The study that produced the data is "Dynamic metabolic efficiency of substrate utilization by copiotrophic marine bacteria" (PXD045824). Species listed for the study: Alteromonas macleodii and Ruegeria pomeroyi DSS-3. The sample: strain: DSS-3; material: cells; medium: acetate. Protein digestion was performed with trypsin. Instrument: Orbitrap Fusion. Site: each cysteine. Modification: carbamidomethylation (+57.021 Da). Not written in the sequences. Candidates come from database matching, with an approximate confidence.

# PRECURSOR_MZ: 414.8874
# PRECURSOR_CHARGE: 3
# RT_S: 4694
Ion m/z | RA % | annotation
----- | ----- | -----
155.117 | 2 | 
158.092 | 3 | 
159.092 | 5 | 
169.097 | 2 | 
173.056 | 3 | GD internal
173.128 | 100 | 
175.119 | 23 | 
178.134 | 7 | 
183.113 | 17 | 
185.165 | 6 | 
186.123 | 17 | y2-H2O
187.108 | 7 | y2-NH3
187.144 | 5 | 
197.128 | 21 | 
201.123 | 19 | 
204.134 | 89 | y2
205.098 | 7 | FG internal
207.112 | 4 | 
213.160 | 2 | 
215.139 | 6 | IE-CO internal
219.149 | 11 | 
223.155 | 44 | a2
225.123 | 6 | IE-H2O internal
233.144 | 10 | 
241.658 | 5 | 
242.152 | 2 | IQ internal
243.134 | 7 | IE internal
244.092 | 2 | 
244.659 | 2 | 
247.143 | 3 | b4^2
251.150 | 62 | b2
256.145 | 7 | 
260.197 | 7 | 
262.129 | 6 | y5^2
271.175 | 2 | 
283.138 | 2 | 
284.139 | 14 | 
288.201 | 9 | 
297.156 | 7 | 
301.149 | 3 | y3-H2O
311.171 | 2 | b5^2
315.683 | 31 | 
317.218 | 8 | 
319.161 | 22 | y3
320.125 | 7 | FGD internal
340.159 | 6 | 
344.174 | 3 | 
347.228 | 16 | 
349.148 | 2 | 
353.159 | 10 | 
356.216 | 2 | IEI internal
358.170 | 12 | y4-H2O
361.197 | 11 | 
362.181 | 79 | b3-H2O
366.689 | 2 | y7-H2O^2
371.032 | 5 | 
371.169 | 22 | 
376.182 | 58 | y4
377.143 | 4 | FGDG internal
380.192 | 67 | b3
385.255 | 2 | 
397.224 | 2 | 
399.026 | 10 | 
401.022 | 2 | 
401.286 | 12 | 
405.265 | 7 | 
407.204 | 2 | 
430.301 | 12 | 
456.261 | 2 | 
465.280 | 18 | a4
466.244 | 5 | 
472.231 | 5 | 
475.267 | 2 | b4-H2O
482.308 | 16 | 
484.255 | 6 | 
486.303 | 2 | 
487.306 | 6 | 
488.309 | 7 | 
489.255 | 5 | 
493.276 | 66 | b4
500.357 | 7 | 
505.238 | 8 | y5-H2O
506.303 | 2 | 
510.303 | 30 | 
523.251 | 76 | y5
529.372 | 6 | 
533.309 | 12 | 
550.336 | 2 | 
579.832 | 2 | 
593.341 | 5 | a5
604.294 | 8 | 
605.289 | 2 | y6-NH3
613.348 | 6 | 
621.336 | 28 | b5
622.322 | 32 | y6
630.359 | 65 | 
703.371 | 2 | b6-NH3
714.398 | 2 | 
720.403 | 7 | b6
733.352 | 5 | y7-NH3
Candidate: HIEIQVFGDGK
Conf.: very strong
PTMs: none
Formula: C56H87N15O17
Calculated mass: 1241.6404 Da
Observed mass: 1241.640 Da
Residues whose order the peaks leave open: H1-I2, G10-K11